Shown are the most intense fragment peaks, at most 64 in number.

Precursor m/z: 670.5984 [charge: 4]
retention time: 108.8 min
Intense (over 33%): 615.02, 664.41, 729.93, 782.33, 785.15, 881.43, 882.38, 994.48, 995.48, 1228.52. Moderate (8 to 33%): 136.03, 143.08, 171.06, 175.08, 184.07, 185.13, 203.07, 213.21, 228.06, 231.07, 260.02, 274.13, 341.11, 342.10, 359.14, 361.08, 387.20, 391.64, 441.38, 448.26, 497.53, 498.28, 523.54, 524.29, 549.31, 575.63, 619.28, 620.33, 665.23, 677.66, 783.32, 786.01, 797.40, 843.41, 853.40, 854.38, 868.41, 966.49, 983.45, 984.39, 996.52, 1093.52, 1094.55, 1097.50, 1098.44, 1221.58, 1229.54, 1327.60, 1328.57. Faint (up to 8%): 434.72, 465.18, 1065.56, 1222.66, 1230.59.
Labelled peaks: 175.08: y1 +R, 274.13: y2 +V, 387.20: y3 +L, 524.29: y4 +H, 797.40: y6 +SW, 868.41: y7 +A, 434.72: y7^2, 983.45: y8 +D, 1097.50: y9 +N, 549.31: y9^2, 1228.52: y10 +M, 615.02: y10^2, 1327.60: y11 +V, 664.41: y11^2, 729.93: y12^2 +M, 843.41: y14^2 +VQ, 171.06: b1 +[Acetyl]-K, 465.18: b3 +FF, 619.28: b5 +PG, 782.33: b6 +Y, 391.64: b6^2, 881.43: b7 +V, 441.38: b7^2, 994.48: b8 +L, 1093.52: b9 +V, 1221.58: b10 +Q, 448.26: b3-NH3, 143.08: a1, 853.40: a7, 1065.56: a9, 966.49: a8 or y8-NH3, 136.03: Y immonium, 783.32: b6 isotope, 882.38: b7 isotope, 984.39: y8 isotope, 995.48: b8 isotope, 1094.55: b9 isotope, 1098.44: y9 isotope, 1222.66: b10 isotope, 1229.54: y10 isotope, 1328.57: y11 isotope
Possible identities:
  [Acetyl]-KFFPGYVLVQMVMNDASWHLVR (0.65)
  K[Acetyl]FFPGYVLVQMVMNDASWHLVR (0.20)
Localization is not certain.

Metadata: The protein sample was treated with trypsin for digestion. Spectra were acquired by HCD fragmentation; the instrument was Orbitrap Fusion. Fragment tolerance: 0.5 m/z.